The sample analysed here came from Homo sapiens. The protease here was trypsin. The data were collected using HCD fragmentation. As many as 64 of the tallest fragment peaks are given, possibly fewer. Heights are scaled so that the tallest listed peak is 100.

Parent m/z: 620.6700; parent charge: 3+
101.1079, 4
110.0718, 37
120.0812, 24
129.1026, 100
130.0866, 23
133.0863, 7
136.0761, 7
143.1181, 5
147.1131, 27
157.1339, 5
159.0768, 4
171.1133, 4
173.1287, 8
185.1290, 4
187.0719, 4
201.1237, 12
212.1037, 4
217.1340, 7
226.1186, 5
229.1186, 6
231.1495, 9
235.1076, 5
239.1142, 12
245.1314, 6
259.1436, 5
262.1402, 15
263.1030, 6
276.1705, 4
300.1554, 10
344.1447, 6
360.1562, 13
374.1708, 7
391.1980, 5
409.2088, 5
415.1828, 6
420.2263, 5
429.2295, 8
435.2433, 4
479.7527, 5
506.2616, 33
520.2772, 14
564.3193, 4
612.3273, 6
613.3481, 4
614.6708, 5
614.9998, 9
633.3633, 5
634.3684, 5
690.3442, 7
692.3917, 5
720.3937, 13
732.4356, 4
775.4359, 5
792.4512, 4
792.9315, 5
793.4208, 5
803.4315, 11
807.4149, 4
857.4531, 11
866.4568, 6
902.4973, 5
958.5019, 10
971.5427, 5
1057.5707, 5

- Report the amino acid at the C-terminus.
  Residue: lysine (K).

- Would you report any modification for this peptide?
  Yes. Present: deamidation on N3.

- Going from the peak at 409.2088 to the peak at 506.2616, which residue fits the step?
  A gap of 97.0528 fits proline (P), residue mass 97.0528.

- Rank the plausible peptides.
  1. KFN[+0.9840]LDALVTHTLPFDK - very high, 99%

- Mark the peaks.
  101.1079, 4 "a1"
110.0718, 37 "immonium H"
120.0812, 24 "immonium F"
129.1026, 100 "y1-H2O"
130.0866, 23 "y1-NH3"
133.0863, 7 "n/a"
136.0761, 7 "n/a"
143.1181, 5 "n/a"
147.1131, 27 "y1"
157.1339, 5 "internal-AL-CO"
159.0768, 4 "internal-DA-CO"
171.1133, 4 "n/a"
173.1287, 8 "internal-VT-CO"
185.1290, 4 "internal-AL"
187.0719, 4 "internal-DA"
201.1237, 12 "internal-VT"
212.1037, 4 "n/a"
217.1340, 7 "n/a"
226.1186, 5 "n/a"
229.1186, 6 "internal-N[+0.9840]L"
231.1495, 9 "n/a"
235.1076, 5 "internal-FN[+0.9840]-CO"
239.1142, 12 "internal-TH"
245.1314, 6 "n/a"
259.1436, 5 "b2-NH3"
262.1402, 15 "y2"
263.1030, 6 "internal-FN[+0.9840]"
276.1705, 4 "b2"
300.1554, 10 "internal-LDA"
344.1447, 6 "internal-N[+0.9840]LD"
360.1562, 13 "internal-PFD"
374.1708, 7 "b3-NH3"
391.1980, 5 "b3"
409.2088, 5 "y3"
415.1828, 6 "internal-N[+0.9840]LDA"
420.2263, 5 "y7-H2O++"
429.2295, 8 "y7++"
435.2433, 4 "n/a"
479.7527, 5 "y8++"
506.2616, 33 "y4"
520.2772, 14 "n/a"
564.3193, 4 "n/a"
612.3273, 6 "b11-H2O++"
613.3481, 4 "n/a"
614.6708, 5 "parent-H2O+++"
614.9998, 9 "parent-NH3+++"
633.3633, 5 "n/a"
634.3684, 5 "n/a"
690.3442, 7 "b6"
692.3917, 5 "n/a"
720.3937, 13 "y6"
732.4356, 4 "n/a"
775.4359, 5 "a7"
792.4512, 4 "n/a"
792.9315, 5 "n/a"
793.4208, 5 "n/a"
803.4315, 11 "b7"
807.4149, 4 "n/a"
857.4531, 11 "y7"
866.4568, 6 "y15++"
902.4973, 5 "b8"
958.5019, 10 "y8"
971.5427, 5 "n/a"
1057.5707, 5 "y9"

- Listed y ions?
  y1, y2, y3, y4, y6, y7, y8, y9 and y15.

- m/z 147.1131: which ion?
  Peak m/z 147.1131 -> y1: the last residue (K), charge 1+.

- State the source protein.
  All-trans-retinol dehydrogenase [NAD(+)] ADH4 (ADH4, P08319), residues 345 to 360.

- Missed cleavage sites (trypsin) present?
  The count is 1, after K1.